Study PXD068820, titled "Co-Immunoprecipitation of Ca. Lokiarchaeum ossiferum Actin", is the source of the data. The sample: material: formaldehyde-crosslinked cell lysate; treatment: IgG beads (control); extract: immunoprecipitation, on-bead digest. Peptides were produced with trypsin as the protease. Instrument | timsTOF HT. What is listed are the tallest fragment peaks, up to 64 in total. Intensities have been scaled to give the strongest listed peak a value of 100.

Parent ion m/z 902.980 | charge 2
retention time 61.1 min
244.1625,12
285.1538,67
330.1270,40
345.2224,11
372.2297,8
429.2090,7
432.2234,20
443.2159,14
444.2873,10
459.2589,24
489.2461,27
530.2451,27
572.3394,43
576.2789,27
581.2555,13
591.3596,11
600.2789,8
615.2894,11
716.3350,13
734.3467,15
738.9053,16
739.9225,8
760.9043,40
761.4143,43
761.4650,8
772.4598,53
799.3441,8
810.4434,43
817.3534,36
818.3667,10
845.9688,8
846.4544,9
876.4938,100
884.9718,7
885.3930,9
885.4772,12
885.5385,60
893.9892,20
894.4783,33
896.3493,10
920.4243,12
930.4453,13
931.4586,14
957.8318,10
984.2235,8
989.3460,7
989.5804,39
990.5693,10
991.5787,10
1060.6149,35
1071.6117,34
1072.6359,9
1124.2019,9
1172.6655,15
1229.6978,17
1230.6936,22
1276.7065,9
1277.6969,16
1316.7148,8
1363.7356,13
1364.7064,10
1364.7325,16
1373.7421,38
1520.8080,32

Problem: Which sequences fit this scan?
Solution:
1) DDVISSEALNGLFVLGR | 99%

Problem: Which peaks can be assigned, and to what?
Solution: {"345.2224": "y3", "444.2873": "y4", "591.3596": "y5", "761.4650": "y7", "330.1270": "b3", "443.2159": "b4", "530.2451": "b5", "817.3534": "b8", "930.4453": "b9", "799.3441": "b8-H2O"}

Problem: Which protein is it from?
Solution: ATP citrate synthase (NEF87_000072, A0ABY6HJT3), residues 565 to 581.